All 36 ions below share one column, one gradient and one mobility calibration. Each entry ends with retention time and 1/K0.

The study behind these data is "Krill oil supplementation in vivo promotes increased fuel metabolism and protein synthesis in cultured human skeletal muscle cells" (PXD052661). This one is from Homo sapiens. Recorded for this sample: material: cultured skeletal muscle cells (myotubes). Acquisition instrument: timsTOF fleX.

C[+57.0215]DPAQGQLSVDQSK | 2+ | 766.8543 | 13.9 min | 0.922
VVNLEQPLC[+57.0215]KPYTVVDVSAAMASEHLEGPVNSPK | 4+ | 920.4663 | 42.6 min | 1.047
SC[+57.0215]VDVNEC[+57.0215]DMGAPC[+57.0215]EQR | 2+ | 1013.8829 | 18.1 min | 1.040
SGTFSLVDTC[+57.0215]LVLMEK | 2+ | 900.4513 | 48.2 min | 1.038
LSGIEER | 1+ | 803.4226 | 9.8 min | 1.191
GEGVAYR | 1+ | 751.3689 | 7.7 min | 1.136
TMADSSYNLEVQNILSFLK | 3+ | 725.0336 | 58.8 min | 0.881
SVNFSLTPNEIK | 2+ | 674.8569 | 29.9 min | 0.891
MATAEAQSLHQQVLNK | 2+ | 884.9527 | 16.2 min | 1.080
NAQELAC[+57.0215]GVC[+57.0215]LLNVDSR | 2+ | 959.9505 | 34.9 min | 1.052
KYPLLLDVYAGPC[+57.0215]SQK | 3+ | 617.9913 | 32.9 min | 0.865
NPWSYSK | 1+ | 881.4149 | 12.6 min | 1.233
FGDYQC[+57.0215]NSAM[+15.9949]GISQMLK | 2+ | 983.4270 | 31.2 min | 1.050
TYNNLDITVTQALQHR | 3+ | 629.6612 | 30.9 min | 0.863
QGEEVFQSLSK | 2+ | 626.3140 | 22.1 min | 0.861
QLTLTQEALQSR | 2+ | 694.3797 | 23.9 min | 0.925
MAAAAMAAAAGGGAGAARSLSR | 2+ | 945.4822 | 27.8 min | 1.061
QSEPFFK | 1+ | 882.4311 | 17.7 min | 1.250
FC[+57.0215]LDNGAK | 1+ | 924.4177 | 13.4 min | 1.272
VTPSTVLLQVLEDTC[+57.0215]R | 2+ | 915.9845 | 54.8 min | 1.045
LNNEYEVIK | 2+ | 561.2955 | 17.7 min | 0.855
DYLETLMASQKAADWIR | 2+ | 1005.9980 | 43.2 min | 1.086
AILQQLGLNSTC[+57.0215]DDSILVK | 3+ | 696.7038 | 42.9 min | 0.885
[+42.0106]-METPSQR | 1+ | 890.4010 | 12.6 min | 1.242
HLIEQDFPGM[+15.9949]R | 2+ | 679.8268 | 18.0 min | 0.890
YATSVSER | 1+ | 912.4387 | 8.7 min | 1.273
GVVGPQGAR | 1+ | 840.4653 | 8.1 min | 1.221
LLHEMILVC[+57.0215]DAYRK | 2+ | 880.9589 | 25.6 min | 1.076
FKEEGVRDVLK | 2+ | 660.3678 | 14.5 min | 0.922
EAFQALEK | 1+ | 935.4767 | 16.4 min | 1.275
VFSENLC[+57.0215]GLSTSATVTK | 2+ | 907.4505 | 29.0 min | 1.048
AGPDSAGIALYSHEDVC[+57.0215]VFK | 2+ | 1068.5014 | 32.0 min | 1.204
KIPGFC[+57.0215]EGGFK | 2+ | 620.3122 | 20.4 min | 0.860
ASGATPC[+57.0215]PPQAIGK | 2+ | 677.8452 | 14.1 min | 0.886
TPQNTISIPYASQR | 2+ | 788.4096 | 25.1 min | 0.958
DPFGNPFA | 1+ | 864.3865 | 39.7 min | 1.202